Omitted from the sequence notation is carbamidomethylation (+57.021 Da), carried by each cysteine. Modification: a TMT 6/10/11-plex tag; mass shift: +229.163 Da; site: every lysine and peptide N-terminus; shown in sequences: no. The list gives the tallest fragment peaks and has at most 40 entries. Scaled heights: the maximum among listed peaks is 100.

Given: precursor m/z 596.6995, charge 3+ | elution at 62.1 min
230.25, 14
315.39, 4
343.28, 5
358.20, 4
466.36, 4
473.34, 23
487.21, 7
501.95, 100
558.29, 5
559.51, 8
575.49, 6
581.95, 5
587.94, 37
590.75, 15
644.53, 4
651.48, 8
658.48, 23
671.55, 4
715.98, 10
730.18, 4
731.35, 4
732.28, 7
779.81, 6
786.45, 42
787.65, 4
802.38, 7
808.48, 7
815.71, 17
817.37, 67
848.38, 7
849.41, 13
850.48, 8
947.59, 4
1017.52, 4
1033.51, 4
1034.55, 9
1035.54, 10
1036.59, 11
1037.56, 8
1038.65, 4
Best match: QEAIDATKPK
Estimated probability: 99%
Alternatives: n/a
Modified residues: only the fixed ones
Formula: C71[13C]12H141N16[15N]3O23
Monoisotopic mass: 1787.0761 Da
Explained intensity: 47%
Backbone bonds with an ion: 7 of 9
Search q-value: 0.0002
Protein match: Small-subunit processome (PAPYR_8964, A0ABQ8UCZ9)
Protein positions: 543-552
Peaks accounted for:
501.95 y(5)++
786.45 b(5)
658.48 b(8)++
473.34 y(2)
590.75 prec-H2O+++
715.98 y(9)++
651.48 y(8)++
559.51 y(6)++
487.21 b(2)
558.29 b(3)
671.55 b(4)
466.36 y(4)++
358.20 b(1)

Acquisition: The specimen is from Paratrimastix pyriformis. The sample: material: cells; tmt channels: differential centrifugation subcellular fractions (LOPIT). The protein sample was treated with trypsin for digestion. Fragmentation by CID; spectra measured on Orbitrap Fusion. Fragment masses are of low resolution, good to about 0.5 m/z.